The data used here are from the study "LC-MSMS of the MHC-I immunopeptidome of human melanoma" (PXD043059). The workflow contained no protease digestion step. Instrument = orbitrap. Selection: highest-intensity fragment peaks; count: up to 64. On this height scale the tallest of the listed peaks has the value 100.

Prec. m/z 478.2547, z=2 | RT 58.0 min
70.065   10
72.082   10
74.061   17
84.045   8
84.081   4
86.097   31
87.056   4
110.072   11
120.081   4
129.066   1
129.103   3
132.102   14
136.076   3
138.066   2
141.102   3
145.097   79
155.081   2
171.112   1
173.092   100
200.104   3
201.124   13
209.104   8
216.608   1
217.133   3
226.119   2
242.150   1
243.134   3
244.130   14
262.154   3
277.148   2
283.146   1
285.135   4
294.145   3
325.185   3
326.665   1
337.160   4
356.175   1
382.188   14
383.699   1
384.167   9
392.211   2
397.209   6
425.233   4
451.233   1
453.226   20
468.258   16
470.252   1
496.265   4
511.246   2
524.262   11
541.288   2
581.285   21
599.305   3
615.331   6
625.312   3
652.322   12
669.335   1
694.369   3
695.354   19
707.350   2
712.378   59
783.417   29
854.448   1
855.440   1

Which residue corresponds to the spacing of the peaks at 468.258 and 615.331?
The gap comes to 147.073. The residue that fits is phenylalanine (F), residue mass 147.068.

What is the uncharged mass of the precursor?
Multiplying (m/z − 1.00728) by 2 gives a neutral mass of 954.495 Da.

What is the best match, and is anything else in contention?
TAAPFHAQL
Estimated probability: 0.99

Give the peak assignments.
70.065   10 [immonium P]
72.082   10 [none]
74.061   17 [a1+]
84.045   8 [immonium Q-NH3]
84.081   4 [none]
86.097   31 [immonium L/I]
87.056   4 [none]
110.072   11 [immonium H]
120.081   4 [immonium F]
129.066   1 [none]
129.103   3 [none]
132.102   14 [y1+]
136.076   3 [none]
138.066   2 [none]
141.102   3 [none]
145.097   79 [a2+]
155.081   2 [b2-H2O+]
171.112   1 [none]
173.092   100 [b2+]
200.104   3 [internal AQ]
201.124   13 [none]
209.104   8 [internal HA]
216.608   1 [none]
217.133   3 [none]
226.119   2 [b3-H2O+]
242.150   1 [y2-H2O+]
243.134   3 [y2-NH3+]
244.130   14 [b3+]
262.154   3 [none]
277.148   2 [none]
283.146   1 [none]
285.135   4 [internal FH]
294.145   3 [none]
325.185   3 [none]
326.665   1 [none]
337.160   4 [internal HAQ]
356.175   1 [internal FHA]
382.188   14 [internal PFH]
383.699   1 [y7-NH3++]
384.167   9 [none]
392.211   2 [y7++]
397.209   6 [none]
425.233   4 [none]
451.233   1 [y4-NH3+]
453.226   20 [internal APFH]
468.258   16 [y4+]
470.252   1 [none]
496.265   4 [none]
511.246   2 [none]
524.262   11 [none]
541.288   2 [none]
581.285   21 [internal PFHAQ]
599.305   3 [none]
615.331   6 [y5+]
625.312   3 [b6+]
652.322   12 [none]
669.335   1 [none]
694.369   3 [none]
695.354   19 [y6-NH3+]
707.350   2 [none]
712.378   59 [y6+]
783.417   29 [y7+]
854.448   1 [y8+]
855.440   1 [none]

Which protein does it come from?
Zinc finger protein SNAI2 (SNAI2, O43623), residues 61 to 69.